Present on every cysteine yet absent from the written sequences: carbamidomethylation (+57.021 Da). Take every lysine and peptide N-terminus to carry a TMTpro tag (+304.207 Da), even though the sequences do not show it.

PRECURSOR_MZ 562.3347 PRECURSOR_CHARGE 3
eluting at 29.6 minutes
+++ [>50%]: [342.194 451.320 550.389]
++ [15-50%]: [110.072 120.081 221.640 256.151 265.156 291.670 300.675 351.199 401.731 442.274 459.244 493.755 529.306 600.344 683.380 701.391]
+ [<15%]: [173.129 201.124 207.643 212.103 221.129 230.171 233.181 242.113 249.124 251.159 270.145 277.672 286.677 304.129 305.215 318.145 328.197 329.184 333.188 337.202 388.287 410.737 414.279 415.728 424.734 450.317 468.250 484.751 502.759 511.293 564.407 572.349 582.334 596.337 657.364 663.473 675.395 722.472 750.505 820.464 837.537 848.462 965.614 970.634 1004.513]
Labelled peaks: y(1) 451.320; y(2) 550.389; b(4)-H2O++ 342.194; b(4)++ 351.199; imm. F 120.081; b(1) 442.274; b(2)++ 265.156; b(3)++ 300.675; b(3) 600.344; b(3)-H2O++ 291.670; b(2)-H2O++ 256.151; b(4) 701.391; imm. H 110.072; b(1)++ 221.640; b(6)-H2O++ 459.244; b(2) 529.306; b(4)-H2O 683.380; y(3) 663.473; b(5)-H2O++ 415.728; cleaved tag 305.215; y(4) 750.505; b(7)-H2O++ 502.759; a(1) 414.279; int. TF-CO 221.129; b(5)++ 424.734; y(5) 837.537; int. SI-CO 173.129; b(7)-H2O 1004.513; int. TF 249.124; b(3)-H2O 582.334; b(2)-H2O 511.293; b(5) 848.462; a(3) 572.349; a(5) 820.464; int. SI 201.124; b(6)++ 468.250
Interpretation: HSATFSSIVK (firm, 99%)
Formula: C64[13C]14H127N15[15N]4O21
Calculated monoisotopic mass: 1683.9805 Da
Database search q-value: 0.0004
Residues the ladder does not order: none

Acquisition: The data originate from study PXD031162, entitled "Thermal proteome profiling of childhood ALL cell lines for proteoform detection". Sample organism: Homo sapiens. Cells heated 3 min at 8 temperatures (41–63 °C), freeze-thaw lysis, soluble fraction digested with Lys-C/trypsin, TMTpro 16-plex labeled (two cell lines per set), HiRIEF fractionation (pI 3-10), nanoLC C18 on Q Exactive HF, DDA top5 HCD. Sample details: material: cells; health: childhood B cell precursor acute lymphoblastic leukemia; extract: soluble protein after heat treatment; fraction: 56. Digested with trypsin. Measured on Q Exactive HF (HCD).